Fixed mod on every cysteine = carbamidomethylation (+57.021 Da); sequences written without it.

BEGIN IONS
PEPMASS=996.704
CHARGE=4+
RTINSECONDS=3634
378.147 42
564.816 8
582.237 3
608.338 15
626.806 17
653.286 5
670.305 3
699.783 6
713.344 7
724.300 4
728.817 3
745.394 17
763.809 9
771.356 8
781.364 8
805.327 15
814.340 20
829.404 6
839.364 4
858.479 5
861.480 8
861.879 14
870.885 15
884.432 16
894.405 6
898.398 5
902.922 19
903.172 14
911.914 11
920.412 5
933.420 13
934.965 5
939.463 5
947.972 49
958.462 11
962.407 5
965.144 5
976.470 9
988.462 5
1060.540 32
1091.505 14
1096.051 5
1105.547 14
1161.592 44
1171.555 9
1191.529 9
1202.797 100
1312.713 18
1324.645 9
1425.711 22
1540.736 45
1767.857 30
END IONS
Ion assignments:
* 608.338 = y5
* 745.394 = y6
* 858.479 = y7
* 1060.540 = y9
* 1161.592 = y10
* 1324.645 = y11
* 1425.711 = y12
* 713.344 = y12(2+)
* 1540.736 = y13
* 1767.857 = y15
* 884.432 = y15(2+)
* 378.147 = b3
* 1096.051 = y19-18(2+)
* 839.364 = b15-98(2+)
* 582.237 = internal PPEEE
Top candidate: S(ph)PLPPEEEAKDEEEDQTLVNLDTYTSDLHFQVSK (medium); SPLPPEEEAKDEEEDQT(ph)LVNLDTYTSDLHFQVSK (very low)
These differ only in where the modification sits.
From protein: Heterogeneous nuclear ribonucleoprotein U-like protein 2 (HNRNPUL2, Q1KMD3)
Protein positions: 228-261
Organism: Homo sapiens

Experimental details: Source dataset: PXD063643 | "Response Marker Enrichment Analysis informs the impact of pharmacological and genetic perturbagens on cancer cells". The biological source of the sample is Homo sapiens. Experimental condition: strain: P31/FUJ; material: acute myeloid leukaemia cell line cells; health: acute myeloid leukaemia; treatment: cytarabine; dose: 2 µM; time: 6 h; extract: phosphopeptide enrichment (TiO2). Digestion of the proteins employed trypsin. Measured on Q Exactive.